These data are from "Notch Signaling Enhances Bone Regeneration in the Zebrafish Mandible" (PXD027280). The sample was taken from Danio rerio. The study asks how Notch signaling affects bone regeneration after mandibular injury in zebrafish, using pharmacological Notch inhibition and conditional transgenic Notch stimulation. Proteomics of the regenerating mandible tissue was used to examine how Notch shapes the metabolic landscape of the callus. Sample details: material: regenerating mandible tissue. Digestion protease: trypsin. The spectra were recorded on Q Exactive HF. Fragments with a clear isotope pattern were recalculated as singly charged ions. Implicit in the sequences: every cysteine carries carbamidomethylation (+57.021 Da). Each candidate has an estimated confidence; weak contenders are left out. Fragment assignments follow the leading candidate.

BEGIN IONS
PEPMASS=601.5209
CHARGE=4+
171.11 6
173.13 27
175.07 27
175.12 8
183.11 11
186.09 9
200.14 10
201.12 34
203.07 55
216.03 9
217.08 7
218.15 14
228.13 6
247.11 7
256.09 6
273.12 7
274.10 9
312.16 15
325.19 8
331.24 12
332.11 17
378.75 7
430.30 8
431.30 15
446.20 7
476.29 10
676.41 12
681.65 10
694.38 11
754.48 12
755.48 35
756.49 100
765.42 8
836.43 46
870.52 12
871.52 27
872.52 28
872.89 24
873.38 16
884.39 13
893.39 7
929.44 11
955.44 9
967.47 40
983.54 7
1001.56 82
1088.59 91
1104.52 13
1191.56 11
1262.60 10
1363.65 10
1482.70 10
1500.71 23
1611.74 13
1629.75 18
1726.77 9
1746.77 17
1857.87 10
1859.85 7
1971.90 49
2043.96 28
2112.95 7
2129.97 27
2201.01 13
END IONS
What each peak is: 175.12 = y1 +R; 476.29 = y4 +SLT; 836.43 = y7 +CSL; 967.47 = y8 +M; 1104.52 = y9 +H; 1191.56 = y10 +S; 1262.60 = y11 +A; 1363.65 = y12 +T; 1500.71 = y13 +H; 1629.75 = y14 +E; 872.89 = y15 2+ +D; 1857.87 = y16 +L; 929.44 = y16 2+; 1971.90 = y17 +N; 681.65 = y18 3+ +A; 2129.97 = y19 +S; 2201.01 = y20 +A; 203.07 = b2 +SD; 274.10 = b3 +A; 1482.70 = y13-H2O; 1611.74 = y14-H2O; 1726.77 = y15-H2O; 2112.95 = y19-NH3; 256.09 = b3-H2O; 175.07 = a2; 273.12 = internal-SAN
Proposed peptides:
1. SDASANLDEHTASHMCSLSLTR: secure, 99%
Modified residues: only the fixed ones | Chemical formula: C95H155N31O38S2 | Calculated mass: 2402.0591 Da | Explained intensity: 39% | Bonds covered: 16 of 21 | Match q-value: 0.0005 | Protein match: Apolipoprotein Bb, tandem duplicate 1 isoform X1 (apobb.1, A0A8M2B7H0) | Observed mass: 2402.054 Da